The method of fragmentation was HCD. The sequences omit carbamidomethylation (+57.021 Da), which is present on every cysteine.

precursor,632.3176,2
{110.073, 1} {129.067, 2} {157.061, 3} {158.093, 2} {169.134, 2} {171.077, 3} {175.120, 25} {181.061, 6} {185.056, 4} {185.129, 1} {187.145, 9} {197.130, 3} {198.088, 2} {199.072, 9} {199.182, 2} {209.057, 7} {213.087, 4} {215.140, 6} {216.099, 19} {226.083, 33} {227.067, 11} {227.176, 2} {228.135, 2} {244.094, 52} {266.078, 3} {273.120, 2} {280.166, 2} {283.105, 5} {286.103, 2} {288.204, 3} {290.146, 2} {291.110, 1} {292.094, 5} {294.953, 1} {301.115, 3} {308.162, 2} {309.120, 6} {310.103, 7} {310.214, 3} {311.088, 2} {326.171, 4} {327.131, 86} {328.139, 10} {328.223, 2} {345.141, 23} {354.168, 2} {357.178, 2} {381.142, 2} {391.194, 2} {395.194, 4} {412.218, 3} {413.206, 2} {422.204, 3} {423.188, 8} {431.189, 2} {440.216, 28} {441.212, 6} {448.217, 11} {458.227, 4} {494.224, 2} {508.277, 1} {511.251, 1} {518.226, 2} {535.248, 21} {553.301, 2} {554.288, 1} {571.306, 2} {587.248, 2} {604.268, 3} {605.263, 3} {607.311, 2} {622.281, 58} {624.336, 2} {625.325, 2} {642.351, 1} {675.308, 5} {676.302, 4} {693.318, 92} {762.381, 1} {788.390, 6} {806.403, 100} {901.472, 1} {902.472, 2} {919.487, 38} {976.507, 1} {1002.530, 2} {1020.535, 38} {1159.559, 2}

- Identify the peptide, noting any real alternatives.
  NETILASSGTDR
Confidence in the match: 99%

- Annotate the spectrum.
  175.12 is y1; 290.15 is y2; 391.19 is y3; 448.22 is y4; 535.25 is y5; 622.28 is y6; 693.32 is y7; 806.40 is y8; 919.49 is y9; 1020.54 is y10; 244.09 is b2; 345.14 is b3; 458.23 is b4; 571.31 is b5; 642.35 is b6; 158.09 is y1-NH3; 273.12 is y2-NH3; 431.19 is y4-NH3; 518.23 is y5-NH3; 604.27 is y6-H2O; 675.31 is y7-H2O; 788.39 is y8-H2O; 395.19 is y8-NH3^2+; 901.47 is y9-H2O; 1002.53 is y10-H2O; 226.08 is b2-H2O; 227.07 is b2-NH3; 327.13 is b3-H2O; 440.22 is b4-H2O; 553.30 is b5-H2O; 554.29 is b5-NH3; 624.34 is b6-H2O; 625.33 is b6-NH3; 216.10 is a2; 185.13 is int LA; 187.15 is int TI-CO; 197.13 is int TI-H2O; 199.18 is int IL-CO; 215.14 is int TI; 227.18 is int IL; 310.21 is int TIL-H2O; 328.22 is int TIL; 902.47 is y9-H2O iso1

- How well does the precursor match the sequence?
  The calculated m/z is 632.3124, so the error is +8.2 ppm.

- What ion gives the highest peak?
  Peak at m/z 806.403, assigned y8: the last 8 residues (LASSGTDR), charge 1+.